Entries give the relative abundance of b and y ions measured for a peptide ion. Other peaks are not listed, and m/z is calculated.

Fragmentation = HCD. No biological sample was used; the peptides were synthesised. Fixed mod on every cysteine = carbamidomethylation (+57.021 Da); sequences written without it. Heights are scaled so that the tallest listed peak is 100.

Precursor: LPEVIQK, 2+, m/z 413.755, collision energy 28
147.113 6 y1
211.144 3 b2
275.171 5 y2
340.187 2 b3
357.213 100 y6^2
388.255 6 y3
439.255 7 b4
487.324 10 y4
616.366 18 y5
713.419 34 y6

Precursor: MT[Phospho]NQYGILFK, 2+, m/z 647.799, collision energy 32
147.113 89 y1
294.181 64 y2
407.265 100 y3
520.349 22 y4
577.371 68 y5
740.434 86 y6
868.493 21 y7
982.536 43 y8

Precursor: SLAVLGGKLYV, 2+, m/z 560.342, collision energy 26
118.086 12 y1
201.123 44 b2
272.160 90 b3
281.150 15 y2
371.229 54 b4
375.231 6 y7^2
394.234 2 y3
424.766 2 y8^2
460.284 2 y9^2
484.313 17 b5
522.329 3 y4
541.334 3 b6
579.350 13 y5
598.356 1 b7
636.372 100 y6
726.451 6 b8
749.456 99 y7
839.535 36 b9
848.524 30 y8
919.561 39 y9
1002.598 21 b10

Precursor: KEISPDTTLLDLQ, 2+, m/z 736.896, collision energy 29
147.076 91 y1
260.160 16 y2
371.229 12 b3
436.722 6 b8^2
458.261 23 b4
493.264 14 b9^2
549.806 15 b10^2
607.319 35 b11^2
670.341 8 b6
771.388 9 b7
872.436 24 b8
985.520 46 b9
1098.604 19 b10
1213.631 100 b11
1326.715 32 b12

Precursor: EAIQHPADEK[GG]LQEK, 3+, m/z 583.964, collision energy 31
147.113 48 y1
201.087 32 b2
259.153 9 y4^2
276.155 40 y2
380.222 11 y5^2
404.214 32 y3
444.743 10 y6^2
517.298 96 y4
586.301 100 y9^2
654.831 89 y10^2
718.860 40 y11^2
759.436 25 y5
775.402 94 y12^2
810.921 29 y13^2
888.479 22 y6
991.448 18 b9
1003.505 12 y7
1074.543 13 y8
1171.595 76 y9

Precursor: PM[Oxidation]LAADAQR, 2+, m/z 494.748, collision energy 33
175.119 13 y1
245.095 74 b2
303.178 2 y2
358.180 17 b3
374.215 38 y3
429.217 8 b4
446.221 3 y8^2
489.242 12 y4
500.254 2 b5
560.279 33 y5
615.281 4 b6
631.316 70 y6
744.400 100 y7
891.435 17 y8

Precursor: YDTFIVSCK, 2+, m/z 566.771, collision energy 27
147.113 8 y1
279.098 89 b2
303.668 2 y5^2
307.143 17 y2
377.202 3 y6^2
380.145 33 b3
394.175 68 y3
427.726 5 y7^2
493.244 89 y4
527.214 8 b4
606.328 100 y5
640.298 6 b5
739.366 1 b6
753.396 59 y6
854.444 91 y7
969.471 34 y8